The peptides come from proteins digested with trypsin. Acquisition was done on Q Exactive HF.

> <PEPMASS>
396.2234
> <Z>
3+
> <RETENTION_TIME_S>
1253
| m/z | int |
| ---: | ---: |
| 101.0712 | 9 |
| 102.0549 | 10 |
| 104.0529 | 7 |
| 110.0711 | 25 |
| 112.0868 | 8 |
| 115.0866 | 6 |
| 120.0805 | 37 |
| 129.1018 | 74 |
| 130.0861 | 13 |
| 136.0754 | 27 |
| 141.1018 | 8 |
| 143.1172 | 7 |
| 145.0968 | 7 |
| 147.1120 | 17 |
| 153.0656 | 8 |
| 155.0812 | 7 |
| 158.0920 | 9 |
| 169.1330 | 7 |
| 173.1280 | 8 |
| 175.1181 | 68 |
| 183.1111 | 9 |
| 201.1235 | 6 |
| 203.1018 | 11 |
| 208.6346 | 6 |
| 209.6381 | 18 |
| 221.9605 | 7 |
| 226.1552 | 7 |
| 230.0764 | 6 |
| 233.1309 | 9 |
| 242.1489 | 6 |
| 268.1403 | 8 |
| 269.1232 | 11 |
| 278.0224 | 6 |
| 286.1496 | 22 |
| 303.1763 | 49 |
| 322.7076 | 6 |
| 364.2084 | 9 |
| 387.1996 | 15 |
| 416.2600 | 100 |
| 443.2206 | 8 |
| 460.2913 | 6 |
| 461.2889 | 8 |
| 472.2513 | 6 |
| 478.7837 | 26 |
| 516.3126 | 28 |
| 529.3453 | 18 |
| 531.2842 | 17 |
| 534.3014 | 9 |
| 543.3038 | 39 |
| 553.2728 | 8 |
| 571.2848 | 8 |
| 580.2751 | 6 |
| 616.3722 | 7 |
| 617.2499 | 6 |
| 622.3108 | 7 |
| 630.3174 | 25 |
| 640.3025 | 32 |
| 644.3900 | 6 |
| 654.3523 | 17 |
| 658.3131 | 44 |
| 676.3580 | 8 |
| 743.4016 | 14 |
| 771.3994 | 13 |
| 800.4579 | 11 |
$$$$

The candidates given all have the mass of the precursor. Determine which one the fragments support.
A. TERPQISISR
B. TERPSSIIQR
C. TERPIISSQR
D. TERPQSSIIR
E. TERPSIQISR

It is B, TERPSSIIQR. b and y ions that find a matching peak: 5 for A, 14 for B, 6 for C, 5 for D and 8 for E.

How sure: confident
Assignments: 101.07 = Q immonium, 102.05 = E immonium, 112.09 = R-NH3 immonium, 158.09 = y1-NH3, 173.13 = int(SI-CO), 175.12 = y1, 183.11 = int(SI-H2O), 201.12 = int(SI), 203.10 = a2, 208.63 = y3^2, 242.15 = int(IQ), 286.15 = b5^2, 303.18 = y2, 387.20 = b3, 416.26 = y3, 478.78 = y8^2, 529.35 = y4, 534.30 = y9-H2O^2, 543.30 = y9^2, 553.27 = b5-H2O, 571.28 = b5, 616.37 = y5, 630.32 = a6, 640.30 = b6-H2O, 658.31 = b6, 743.40 = a7, 771.40 = b7, 800.46 = y7